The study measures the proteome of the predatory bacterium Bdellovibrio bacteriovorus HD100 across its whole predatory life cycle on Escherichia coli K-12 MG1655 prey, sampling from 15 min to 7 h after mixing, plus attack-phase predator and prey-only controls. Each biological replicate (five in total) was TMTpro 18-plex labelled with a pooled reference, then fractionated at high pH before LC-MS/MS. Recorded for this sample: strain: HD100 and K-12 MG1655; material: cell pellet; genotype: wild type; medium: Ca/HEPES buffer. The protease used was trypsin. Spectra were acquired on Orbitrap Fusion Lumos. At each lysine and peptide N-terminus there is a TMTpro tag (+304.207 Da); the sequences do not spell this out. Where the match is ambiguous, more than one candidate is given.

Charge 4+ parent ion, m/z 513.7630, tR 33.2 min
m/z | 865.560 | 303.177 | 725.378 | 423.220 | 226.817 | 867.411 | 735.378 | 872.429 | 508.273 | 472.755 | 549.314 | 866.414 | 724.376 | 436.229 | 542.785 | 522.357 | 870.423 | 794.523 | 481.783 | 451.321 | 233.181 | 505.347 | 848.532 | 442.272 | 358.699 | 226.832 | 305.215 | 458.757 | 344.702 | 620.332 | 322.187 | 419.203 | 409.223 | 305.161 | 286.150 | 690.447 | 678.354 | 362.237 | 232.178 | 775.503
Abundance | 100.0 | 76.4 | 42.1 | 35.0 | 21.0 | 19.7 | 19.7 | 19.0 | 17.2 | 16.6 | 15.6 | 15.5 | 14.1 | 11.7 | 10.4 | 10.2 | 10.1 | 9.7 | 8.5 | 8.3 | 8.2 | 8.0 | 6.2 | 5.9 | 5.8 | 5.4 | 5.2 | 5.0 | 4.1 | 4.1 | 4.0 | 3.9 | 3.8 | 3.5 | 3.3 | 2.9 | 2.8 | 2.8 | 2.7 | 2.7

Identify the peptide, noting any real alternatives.
  HHHEVASSQGEINFR - 99%

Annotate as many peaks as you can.
305.161 y2-NH3, 305.215 cleaved tag, 322.187 y2, 358.699 b3 2+, 419.203 y3-NH3, 423.220 b4 2+, 436.229 y3, 442.272 b1, 472.755 b5 2+, 508.273 b6 2+, 542.785 b7-H2O 2+, 549.314 y4, 678.354 y5, 735.378 y6